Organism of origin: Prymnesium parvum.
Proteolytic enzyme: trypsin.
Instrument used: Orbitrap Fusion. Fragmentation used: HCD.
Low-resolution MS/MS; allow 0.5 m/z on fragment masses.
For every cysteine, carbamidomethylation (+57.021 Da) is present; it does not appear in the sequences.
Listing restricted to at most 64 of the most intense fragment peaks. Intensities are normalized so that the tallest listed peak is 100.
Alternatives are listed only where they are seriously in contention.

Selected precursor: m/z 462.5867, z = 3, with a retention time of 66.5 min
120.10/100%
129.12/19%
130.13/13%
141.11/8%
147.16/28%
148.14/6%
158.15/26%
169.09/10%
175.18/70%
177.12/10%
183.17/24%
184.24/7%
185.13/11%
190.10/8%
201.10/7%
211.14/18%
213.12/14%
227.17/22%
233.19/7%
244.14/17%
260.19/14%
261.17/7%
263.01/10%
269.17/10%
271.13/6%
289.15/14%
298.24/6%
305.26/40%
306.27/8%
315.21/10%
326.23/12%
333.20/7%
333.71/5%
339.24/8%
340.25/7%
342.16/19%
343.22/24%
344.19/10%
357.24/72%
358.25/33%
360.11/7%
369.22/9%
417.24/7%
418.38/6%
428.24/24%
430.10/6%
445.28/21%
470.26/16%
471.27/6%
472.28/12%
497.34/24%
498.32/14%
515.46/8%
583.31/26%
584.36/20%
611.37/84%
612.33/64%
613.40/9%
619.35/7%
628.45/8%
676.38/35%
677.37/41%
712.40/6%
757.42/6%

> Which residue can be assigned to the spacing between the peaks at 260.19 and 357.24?
A gap of 97.05 fits proline (P), residue mass 97.05.

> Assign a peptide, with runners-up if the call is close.
1. SRVPGNVGFDPLK (confidence 99%)

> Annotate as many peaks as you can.
120.10 [F immonium], 129.12 [y1-H2O], 147.16 [y1], 227.17 [b2-NH3], 244.14 [b2], 260.19 [y2], 315.21 [a3], 326.23 [b3-NH3], 343.22 [b3], 357.24 [y3], 445.28 [y8(2+)], 472.28 [y4], 497.34 [b5], 515.46 [b10(2+)], 611.37 [b6], 619.35 [y5], 676.38 [y6], 757.42 [y7-H2O]

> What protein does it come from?
Light-harvesting complex protein (AB1Y20_000956, A0AB34K6U6), residues 151 to 163.

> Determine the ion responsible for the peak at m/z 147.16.
m/z 147.16 is assigned as y1, that is, the last residue (K), charge 1+.